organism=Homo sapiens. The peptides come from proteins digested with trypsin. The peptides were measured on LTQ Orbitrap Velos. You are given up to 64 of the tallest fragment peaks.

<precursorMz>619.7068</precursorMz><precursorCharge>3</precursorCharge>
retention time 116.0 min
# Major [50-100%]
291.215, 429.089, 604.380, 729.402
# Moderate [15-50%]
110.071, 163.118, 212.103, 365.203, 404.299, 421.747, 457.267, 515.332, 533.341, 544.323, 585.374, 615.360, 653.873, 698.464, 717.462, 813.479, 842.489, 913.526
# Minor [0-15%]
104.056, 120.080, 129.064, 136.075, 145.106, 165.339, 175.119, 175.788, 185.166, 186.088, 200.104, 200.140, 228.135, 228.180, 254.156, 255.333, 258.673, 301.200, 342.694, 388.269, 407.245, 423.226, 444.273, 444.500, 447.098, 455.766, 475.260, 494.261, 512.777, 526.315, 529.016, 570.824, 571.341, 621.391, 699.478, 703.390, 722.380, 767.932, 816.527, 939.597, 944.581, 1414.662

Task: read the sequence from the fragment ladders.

From precursor m/z 619.7068 and charge 3+, the neutral mass comes to 1856.099 Da.

y series, read from the C-terminus, beginning at water plus a proton (19.018):
y1 291.215: +272.197 = K(+144.10)
y2 404.299: +113.084 = L/I
y3 533.341: +129.042 = E
y4 604.380: +71.039 = A
y5 717.462: +113.082 = L/I
y6 816.527: +99.065 = V
y7 944.581: +128.054 = Q
How far from the last y ion to MH+? 912.52 = a gap of unknown composition

b-ion ladder, read starting at the N-terminus, from a single proton (1.007):
b 544.323: +543.316 = a gap of unknown composition
b 615.360: +71.037 = A
b 729.402: +114.042 = N
b 842.489: +113.087 = L/I
b 913.526: +71.037 = A

Putting the steps together: <543.316>ANLAQVLAELK(itraq4). This is not a full sequence. Leu and Ile weigh the same, so both are written L.

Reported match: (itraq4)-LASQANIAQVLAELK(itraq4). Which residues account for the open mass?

Gap 543.316 -> (itraq4)-LASQ (543.314)
Total: 1856.097 Da calculated, 1856.099 Da from the precursor.

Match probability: 99%
Matched peaks: int(AN) = 186.088, int(QA) = 200.104, int(NI-CO) = 200.140, int(NI) = 228.135, y(1) = 291.215, a(3) = 388.269, y(2) = 404.299, y(3)-H2O = 515.332, b(4)-H2O = 526.315, y(3) = 533.341, b(4) = 544.323, y(4) = 604.380, b(5) = 615.360, y(5) = 717.462, b(6) = 729.402, y(6) = 816.527, b(7) = 842.489, b(8) = 913.526, y(7) = 944.581